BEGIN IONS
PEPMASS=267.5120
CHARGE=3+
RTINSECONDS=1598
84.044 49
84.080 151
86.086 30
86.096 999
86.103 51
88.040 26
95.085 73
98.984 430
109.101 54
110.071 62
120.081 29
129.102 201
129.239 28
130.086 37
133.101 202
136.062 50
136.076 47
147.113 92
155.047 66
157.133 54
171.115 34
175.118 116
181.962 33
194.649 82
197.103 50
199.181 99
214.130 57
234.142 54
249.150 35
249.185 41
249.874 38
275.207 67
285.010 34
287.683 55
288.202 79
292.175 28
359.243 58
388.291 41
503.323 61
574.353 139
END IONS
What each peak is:
147.113 y1
275.207 y2
388.291 y3
194.649 y3++
503.323 y4
574.353 y5
287.683 y5++
129.102 y1-H2O
130.086 y1-NH3
199.181 a2
84.080 imm(K-NH3)
86.096 imm(L/I)
88.040 imm(D)
Best hit: LLADLKK
Probability: 0.85
Close rivals: IIADIKK (0.10)
The I/L forms fit the peaks equally well.
Modifications: none | Formula: C37H69N9O10 | Calculated monoisotopic mass: 799.5167 Da | Share of listed intensity explained: 52% | Bond coverage: 5 of 6

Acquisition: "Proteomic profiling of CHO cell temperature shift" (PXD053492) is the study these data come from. The sample was sourced from Cricetulus griseus. Sample conditions: strain: CHO-K1 (monoclonal antibody producing); material: cells; medium: SFM-II; treatment: temperature shift to 31 °C. For digestion, trypsin was used. The instrument in this experiment was Orbitrap Eclipse; ions were fragmented by HCD.